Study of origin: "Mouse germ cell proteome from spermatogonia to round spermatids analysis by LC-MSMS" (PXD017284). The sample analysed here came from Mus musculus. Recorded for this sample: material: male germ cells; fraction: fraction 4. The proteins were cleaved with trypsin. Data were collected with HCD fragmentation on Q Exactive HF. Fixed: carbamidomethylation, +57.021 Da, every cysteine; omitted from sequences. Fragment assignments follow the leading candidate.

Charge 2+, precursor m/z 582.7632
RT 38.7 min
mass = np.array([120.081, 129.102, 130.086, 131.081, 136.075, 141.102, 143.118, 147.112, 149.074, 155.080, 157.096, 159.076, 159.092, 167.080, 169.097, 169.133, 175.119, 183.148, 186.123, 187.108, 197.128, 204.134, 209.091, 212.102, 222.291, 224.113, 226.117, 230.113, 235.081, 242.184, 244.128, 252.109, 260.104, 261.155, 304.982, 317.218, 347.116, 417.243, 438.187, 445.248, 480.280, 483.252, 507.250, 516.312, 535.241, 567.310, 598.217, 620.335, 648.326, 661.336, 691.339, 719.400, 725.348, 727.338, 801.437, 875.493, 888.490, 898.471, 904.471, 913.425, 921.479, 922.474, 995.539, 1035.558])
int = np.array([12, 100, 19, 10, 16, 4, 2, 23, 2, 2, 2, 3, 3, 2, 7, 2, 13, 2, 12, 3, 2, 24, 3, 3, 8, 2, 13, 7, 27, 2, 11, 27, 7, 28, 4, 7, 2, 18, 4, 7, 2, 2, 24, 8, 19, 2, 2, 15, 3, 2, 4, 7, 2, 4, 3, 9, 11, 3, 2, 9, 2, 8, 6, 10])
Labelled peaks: {"y1": 147.11, "y2": 204.13, "y3": 317.22, "y4": 480.28, "y5": 567.31, "y6": 727.34, "y7": 913.43, "b2": 252.11, "b3": 438.19, "b4": 598.22, "y1-H2O": 129.10, "y1-NH3": 130.09, "y2-H2O": 186.12, "y2-NH3": 187.11, "b2-NH3": 235.08, "a2": 224.11, "imm Y": 136.08, "imm W": 159.09}
Proposed peptides:
1. NHWCSYLGK | 99%
Modified residues: only the fixed ones
Elemental formula: C52H73N15O14S
Calculated mass: 1163.5182 Da
Matched intensity: 47%
Taxon: Mus musculus
Precursor neutral mass: 1163.512 Da